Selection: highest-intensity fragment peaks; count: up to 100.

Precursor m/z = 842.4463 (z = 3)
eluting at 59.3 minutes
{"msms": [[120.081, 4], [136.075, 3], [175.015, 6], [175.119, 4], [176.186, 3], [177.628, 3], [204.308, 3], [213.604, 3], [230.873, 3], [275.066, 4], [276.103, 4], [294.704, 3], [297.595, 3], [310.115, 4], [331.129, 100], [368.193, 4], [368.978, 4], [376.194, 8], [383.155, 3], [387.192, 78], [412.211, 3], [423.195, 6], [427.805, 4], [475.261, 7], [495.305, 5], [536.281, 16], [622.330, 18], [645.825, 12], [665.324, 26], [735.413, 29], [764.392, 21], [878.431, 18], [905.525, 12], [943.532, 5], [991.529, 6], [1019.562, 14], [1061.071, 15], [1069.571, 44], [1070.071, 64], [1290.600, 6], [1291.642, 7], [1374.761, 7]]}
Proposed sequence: ASKTHGDLLEVNLQNGILFVNSR
Est. probability: 90%
Modifications: none
Precursor error: -9.0 ppm
Matched intensity: 36%
Bonds covered: 8 of 22
From protein: Protocadherin alpha-11 (PCDHA11, Q9Y5I1)
Organism: Homo sapiens
Residues whose order the peaks leave open: A1-T4, H5-Q14, G16-I17, N21-S22
Peaks accounted for:
175.119  y1
376.194  y3
475.261  y4
622.330  y5
735.413  y6
905.525  y8
1019.562  y9
1069.571  y19^2
310.115  int. HGD
423.195  int. HGDL
120.081  Imm-F
1070.071  y19^2 M+1

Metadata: Taxonomy: Homo sapiens. The peptide ions were fragmented by HCD.